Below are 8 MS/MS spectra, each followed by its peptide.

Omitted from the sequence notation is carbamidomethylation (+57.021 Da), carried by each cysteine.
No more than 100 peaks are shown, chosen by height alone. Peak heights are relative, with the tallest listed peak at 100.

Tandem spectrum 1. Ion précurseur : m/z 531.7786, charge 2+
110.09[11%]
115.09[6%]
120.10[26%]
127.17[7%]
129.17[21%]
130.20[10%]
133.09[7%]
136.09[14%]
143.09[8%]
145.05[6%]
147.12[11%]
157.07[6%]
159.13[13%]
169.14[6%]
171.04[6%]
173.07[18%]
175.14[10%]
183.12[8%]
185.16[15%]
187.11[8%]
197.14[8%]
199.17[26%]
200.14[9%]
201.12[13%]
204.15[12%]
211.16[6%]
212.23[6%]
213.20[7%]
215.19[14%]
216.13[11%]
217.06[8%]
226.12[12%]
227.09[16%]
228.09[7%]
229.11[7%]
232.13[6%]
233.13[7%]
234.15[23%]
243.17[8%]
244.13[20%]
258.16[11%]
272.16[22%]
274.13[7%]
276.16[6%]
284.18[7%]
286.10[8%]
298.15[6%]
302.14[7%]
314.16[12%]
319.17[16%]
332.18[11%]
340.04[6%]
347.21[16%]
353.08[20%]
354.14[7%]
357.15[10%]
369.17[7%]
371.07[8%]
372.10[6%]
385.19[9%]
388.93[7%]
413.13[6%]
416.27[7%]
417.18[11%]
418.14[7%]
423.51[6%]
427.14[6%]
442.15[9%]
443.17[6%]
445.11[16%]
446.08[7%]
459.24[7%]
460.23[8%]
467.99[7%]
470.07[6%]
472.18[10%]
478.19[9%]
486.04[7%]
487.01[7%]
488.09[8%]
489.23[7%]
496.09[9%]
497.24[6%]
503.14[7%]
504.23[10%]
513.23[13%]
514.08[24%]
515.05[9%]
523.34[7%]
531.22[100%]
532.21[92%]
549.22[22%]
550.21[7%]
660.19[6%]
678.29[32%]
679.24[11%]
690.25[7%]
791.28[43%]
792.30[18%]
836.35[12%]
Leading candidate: N(+0.98)GVLEAMISK (confidence 99%)
Error: -0.0 ppm
Neutral mass: 1061.543 Da
Peak assignments:
a2	145.05
y1	147.12
b2	173.07
y2	234.15
a3	244.13
b3	272.16
y3	347.21
a4	357.15
b4	385.19
y4-H2O	460.23
y4	478.19
b5	514.08
b5 isotope	515.05
y5	549.22
y5 isotope	550.21
y6	678.29
y6 isotope	679.24
y7	791.28
y7 isotope	792.30

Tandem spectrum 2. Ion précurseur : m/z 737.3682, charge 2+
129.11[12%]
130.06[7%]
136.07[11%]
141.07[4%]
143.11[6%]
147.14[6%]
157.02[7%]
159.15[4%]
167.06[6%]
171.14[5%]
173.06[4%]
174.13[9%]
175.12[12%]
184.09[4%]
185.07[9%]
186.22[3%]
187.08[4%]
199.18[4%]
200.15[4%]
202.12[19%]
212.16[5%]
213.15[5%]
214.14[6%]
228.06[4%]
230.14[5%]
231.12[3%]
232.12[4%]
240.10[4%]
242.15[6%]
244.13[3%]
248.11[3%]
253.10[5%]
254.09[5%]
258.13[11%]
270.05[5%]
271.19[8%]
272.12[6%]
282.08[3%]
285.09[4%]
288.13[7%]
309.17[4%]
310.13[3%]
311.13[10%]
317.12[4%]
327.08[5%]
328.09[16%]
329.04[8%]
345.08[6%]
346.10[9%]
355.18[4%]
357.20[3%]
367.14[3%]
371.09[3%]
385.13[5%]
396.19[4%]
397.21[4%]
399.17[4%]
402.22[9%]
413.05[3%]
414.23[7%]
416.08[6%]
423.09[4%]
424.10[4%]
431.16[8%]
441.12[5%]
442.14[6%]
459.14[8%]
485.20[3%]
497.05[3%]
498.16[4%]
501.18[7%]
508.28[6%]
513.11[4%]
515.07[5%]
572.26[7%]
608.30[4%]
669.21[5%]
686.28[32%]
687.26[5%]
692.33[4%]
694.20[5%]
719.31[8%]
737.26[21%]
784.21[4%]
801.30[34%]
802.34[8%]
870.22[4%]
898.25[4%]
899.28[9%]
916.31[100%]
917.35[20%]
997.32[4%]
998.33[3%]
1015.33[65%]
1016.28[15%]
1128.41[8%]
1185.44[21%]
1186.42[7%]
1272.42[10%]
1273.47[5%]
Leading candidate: NSSGLVN(+0.98)DNAVNIR (confidence 95%) / NSSGLVNDN(+0.98)AVNIR (confidence 5%)
The site of the modification is ambiguous.
Error: -0.1 ppm
Neutral mass: 1472.722 Da
Peak assignments under the best match:
y1-H2O	157.02
a2	174.13
y1	175.12
b2-H2O	184.09
b2-NH3	185.07
b2	202.12
y2-H2O	270.05
y2	288.13
b4-H2O	328.09
b4	346.10
y3-NH3	385.13
y3	402.22
a5	431.16
b5-H2O	441.12
b5-NH3	442.14
b5	459.14
y4	501.18
y5	572.26
y6-NH3	669.21
y6	686.28
y6 isotope	687.26
y7	801.30
y7 isotope	802.34
y8-H2O	898.25
y8-NH3	899.28
y8	916.31
y8 isotope	917.35
y9-H2O	997.32
y9	1015.33
y9 isotope	1016.28
y10	1128.41
y11	1185.44
y12	1272.42
y12 isotope	1273.47

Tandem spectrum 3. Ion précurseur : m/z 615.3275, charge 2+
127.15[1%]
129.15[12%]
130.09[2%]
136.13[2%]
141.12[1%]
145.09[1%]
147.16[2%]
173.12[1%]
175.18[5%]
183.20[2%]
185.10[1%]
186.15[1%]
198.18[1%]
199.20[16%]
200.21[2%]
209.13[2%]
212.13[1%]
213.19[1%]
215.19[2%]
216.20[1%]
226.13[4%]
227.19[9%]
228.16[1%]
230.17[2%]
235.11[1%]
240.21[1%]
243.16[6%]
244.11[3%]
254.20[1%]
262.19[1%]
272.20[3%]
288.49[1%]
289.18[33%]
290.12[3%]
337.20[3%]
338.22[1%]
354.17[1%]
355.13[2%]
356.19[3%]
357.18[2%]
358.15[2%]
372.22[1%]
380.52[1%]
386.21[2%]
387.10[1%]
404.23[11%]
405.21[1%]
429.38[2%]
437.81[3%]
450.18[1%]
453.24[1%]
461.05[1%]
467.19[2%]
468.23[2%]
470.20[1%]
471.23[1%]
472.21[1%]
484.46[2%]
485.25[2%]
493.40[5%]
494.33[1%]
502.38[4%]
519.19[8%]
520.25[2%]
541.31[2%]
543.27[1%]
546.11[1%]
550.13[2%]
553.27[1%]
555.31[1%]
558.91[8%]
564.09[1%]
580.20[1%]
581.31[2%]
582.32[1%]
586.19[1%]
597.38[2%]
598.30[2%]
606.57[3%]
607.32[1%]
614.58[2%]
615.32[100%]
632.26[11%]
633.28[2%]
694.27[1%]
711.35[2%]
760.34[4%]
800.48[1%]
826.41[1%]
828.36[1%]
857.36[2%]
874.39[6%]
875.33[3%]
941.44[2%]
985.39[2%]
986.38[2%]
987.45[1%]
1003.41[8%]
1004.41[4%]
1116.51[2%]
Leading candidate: ILENKIDN(+0.98)NR (confidence 99%)
Error: -0.6 ppm
Neutral mass: 1228.640 Da
Peak assignments:
y1	175.18
a2	199.20
b2-H2O	209.13
b2	227.19
y2-NH3	272.20
y2	289.18
b3	356.19
y3	404.23
y3 isotope	405.21
y7 2+	437.81
b4-NH3	453.24
b4	470.20
y8-H2O 2+	493.40
y8 2+	502.38
y4	519.19
y4 isotope	520.25
y9 2+	558.91
b5-NH3	581.31
b5	598.30
precursor-H2O 2+	606.57
y5	632.26
y5 isotope	633.28
b6	711.35
y6	760.34
b7	826.41
y7-NH3	857.36
y7	874.39
y7 isotope	875.33
b8	941.44
y8-NH3	986.38
y8-NH3 isotope	987.45
y8	1003.41
y8 isotope	1004.41
y9	1116.51

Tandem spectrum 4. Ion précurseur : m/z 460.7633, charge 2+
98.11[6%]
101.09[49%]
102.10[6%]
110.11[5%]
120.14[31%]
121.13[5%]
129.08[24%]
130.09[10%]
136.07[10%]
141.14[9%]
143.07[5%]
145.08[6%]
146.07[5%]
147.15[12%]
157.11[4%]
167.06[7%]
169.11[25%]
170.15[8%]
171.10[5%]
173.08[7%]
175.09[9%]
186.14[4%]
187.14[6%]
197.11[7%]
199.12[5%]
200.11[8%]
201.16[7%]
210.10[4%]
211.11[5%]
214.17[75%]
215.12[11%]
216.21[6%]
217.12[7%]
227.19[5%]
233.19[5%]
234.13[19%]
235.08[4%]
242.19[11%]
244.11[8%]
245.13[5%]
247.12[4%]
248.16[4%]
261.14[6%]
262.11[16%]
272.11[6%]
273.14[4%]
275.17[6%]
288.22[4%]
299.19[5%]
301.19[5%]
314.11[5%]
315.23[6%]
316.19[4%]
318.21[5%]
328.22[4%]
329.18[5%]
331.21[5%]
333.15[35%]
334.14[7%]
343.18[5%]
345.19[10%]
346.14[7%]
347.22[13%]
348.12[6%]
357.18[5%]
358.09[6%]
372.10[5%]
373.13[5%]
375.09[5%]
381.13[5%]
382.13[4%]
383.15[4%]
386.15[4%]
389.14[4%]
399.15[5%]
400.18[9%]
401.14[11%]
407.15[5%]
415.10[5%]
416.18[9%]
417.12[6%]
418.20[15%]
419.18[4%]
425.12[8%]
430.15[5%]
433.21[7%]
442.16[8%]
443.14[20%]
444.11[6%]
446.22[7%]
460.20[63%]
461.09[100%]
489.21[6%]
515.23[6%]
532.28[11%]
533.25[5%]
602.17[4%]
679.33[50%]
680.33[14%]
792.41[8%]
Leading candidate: KIFNGVN(+0.98)K (confidence 90%) / KIFN(+0.98)GVNK (confidence 10%)
The site of the modification is ambiguous.
Error: -0.7 ppm
Neutral mass: 919.512 Da
Peak assignments under the best match:
a1	101.09
immonium F	120.14
y1-H2O	129.08
y1	147.15
a2	214.17
b2	242.19
y2-H2O	244.11
y2	262.11
y3-H2O	343.18
y4	418.20
y4 isotope	419.18
y5-NH3	515.23
y5	532.28
y5 isotope	533.25
y6	679.33
y6 isotope	680.33
y7	792.41

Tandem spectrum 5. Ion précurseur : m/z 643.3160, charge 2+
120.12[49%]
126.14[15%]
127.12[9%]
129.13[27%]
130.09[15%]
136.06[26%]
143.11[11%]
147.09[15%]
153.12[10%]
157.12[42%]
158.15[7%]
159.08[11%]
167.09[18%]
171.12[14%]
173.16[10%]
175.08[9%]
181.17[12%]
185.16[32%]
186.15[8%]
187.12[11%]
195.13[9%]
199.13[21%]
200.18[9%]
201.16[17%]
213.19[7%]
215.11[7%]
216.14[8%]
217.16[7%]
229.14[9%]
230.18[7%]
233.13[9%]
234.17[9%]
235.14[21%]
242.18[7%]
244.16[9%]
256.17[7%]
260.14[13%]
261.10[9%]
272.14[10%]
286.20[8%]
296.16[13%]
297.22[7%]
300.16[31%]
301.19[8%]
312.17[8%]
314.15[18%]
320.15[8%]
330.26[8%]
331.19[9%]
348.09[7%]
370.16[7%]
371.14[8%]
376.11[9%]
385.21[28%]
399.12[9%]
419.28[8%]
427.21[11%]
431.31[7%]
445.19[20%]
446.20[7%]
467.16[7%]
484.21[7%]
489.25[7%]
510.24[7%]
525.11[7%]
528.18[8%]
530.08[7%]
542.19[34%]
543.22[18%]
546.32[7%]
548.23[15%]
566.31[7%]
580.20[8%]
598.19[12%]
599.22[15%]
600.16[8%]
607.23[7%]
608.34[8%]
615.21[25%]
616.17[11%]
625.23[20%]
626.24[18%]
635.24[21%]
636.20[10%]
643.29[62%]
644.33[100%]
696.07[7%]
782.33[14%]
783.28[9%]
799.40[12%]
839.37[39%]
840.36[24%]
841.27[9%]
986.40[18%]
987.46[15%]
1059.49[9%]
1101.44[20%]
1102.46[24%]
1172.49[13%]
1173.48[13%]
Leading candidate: IADFGFSCQLK (confidence 99%)
Error: +0.1 ppm
Neutral mass: 1284.617 Da
Peak assignments:
immonium F	120.12
y1-H2O	129.13
y1	147.09
a2	157.12
b2-H2O	167.09
b2	185.16
y2-H2O	242.18
y2	260.14
a3	272.14
b3	300.16
y3-H2O	370.16
y3-NH3	371.14
a4	419.28
y4	548.23
y5	635.24
y5 isotope	636.20
y6	782.33
y6 isotope	783.28
y7	839.37
y7 isotope	840.36
y8	986.40
y8 isotope	987.46
y9	1101.44
y10	1172.49

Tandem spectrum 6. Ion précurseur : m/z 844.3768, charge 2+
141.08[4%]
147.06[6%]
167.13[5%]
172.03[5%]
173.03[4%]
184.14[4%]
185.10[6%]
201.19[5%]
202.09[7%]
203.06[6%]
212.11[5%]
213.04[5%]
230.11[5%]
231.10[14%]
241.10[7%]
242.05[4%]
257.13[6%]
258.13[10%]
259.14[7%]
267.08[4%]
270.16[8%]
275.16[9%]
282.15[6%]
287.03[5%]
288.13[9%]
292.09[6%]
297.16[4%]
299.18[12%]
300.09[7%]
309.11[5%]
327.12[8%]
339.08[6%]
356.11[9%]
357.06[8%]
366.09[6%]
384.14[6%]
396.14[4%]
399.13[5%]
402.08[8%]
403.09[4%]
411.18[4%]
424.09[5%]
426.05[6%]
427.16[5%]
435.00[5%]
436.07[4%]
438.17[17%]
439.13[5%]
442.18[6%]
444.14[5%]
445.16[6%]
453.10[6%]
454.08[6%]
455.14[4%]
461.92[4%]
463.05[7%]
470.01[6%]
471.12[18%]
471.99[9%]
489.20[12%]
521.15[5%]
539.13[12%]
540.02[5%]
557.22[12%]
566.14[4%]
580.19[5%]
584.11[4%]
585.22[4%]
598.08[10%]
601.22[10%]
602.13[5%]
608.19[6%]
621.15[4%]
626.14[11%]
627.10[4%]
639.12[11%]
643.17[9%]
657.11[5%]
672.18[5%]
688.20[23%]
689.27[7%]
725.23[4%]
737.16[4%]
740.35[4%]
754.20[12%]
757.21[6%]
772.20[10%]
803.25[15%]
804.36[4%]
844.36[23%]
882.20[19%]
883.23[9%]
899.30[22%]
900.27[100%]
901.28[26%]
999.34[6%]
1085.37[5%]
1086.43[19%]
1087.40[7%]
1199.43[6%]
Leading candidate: DDGNSISVPN(+0.98)SYYQK (confidence 99%)
Error: +1.0 ppm
Neutral mass: 1686.739 Da
Peak assignments:
y1	147.06
b2-H2O	213.04
b2	231.10
y2-H2O	257.13
y2-NH3	258.13
y2	275.16
b3	288.13
b4-H2O	384.14
b4	402.08
y3	438.17
y3 isotope	439.13
b5-H2O	471.12
b5	489.20
b6-NH3	585.22
y4	601.22
b7-NH3	672.18
y5	688.20
y6	803.25
y6 isotope	804.36
y7	900.27
y7 isotope	901.28
y8	999.34
y9	1086.43
b11	1087.40
y10	1199.43

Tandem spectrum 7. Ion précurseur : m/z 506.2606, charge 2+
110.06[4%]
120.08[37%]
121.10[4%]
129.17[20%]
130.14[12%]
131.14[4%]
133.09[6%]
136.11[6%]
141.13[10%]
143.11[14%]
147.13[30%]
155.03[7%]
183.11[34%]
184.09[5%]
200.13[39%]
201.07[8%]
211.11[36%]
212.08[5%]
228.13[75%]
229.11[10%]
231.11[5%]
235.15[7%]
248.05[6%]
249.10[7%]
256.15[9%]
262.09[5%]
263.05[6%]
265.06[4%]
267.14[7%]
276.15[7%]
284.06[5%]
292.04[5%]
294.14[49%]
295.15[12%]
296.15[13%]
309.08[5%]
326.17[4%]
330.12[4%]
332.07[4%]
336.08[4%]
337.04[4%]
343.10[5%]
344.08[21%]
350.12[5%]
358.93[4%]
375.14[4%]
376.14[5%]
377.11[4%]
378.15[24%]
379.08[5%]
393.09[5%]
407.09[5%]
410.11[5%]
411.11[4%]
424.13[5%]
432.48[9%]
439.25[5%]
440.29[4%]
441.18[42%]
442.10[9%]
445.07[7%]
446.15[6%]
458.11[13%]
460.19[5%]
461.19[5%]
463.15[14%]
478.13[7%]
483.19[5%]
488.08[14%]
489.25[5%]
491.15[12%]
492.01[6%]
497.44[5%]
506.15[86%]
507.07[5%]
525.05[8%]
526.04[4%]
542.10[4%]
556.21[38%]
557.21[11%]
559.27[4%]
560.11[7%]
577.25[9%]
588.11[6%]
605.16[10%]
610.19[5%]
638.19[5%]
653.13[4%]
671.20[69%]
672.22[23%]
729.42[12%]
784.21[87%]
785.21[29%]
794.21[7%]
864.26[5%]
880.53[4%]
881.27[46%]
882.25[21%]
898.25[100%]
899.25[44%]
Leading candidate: INLDN(+0.98)FFK (confidence 99%)
Error: -0.6 ppm
Neutral mass: 1010.507 Da
Peak assignments:
immonium F	120.08
y1	147.13
a2	200.13
b2-NH3	211.11
b2	228.13
y2-H2O	276.15
y2	294.14
y3-NH3	424.13
b4-NH3	439.25
y3	441.18
y3 isotope	442.10
y4	556.21
y4 isotope	557.21
y5	671.20
y5 isotope	672.22
y6	784.21
y6 isotope	785.21
y7	898.25
y7 isotope	899.25

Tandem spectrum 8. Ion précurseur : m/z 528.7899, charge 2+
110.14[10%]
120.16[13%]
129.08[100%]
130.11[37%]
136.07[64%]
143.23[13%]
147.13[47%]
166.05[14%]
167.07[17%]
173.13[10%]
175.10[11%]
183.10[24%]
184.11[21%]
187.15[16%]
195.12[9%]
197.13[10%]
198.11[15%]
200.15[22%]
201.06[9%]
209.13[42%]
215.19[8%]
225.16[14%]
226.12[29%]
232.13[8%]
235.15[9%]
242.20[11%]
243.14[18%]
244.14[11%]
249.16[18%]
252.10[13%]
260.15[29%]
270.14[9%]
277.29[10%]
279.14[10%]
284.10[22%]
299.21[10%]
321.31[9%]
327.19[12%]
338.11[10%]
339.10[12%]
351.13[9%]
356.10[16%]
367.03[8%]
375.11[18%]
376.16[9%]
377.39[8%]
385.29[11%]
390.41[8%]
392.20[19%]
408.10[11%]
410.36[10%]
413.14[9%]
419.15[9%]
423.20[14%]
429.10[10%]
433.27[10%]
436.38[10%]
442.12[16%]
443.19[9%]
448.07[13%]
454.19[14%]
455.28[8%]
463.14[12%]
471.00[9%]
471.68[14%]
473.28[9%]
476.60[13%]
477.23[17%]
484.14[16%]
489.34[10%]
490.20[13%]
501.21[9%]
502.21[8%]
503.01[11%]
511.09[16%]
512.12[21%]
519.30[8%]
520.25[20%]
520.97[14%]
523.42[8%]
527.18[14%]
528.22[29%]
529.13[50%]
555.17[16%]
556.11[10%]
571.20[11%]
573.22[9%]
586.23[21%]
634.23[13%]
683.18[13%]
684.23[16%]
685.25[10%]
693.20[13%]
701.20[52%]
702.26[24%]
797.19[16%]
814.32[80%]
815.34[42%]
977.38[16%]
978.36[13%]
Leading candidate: KNLN(+0.98)YYIK (confidence 98%)
Error: +0.1 ppm
Neutral mass: 1055.565 Da
Peak assignments:
y1-H2O	129.08
immonium Y	136.07
y1	147.13
a2	215.19
b2-H2O	225.16
b2-NH3	226.12
b2	243.14
y2	260.15
b3-H2O	338.11
b3-NH3	339.10
b3	356.10
y3	423.20
b4-NH3	454.19
y4	586.23
b5	634.23
y5	701.20
y5 isotope	702.26
b6	797.19
y6	814.32
y6 isotope	815.34

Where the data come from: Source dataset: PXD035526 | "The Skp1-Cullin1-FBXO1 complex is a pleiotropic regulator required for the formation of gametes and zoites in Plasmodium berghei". Taxon: Plasmodium berghei anka. Low-resolution MS/MS; allow 0.5 m/z on fragment masses.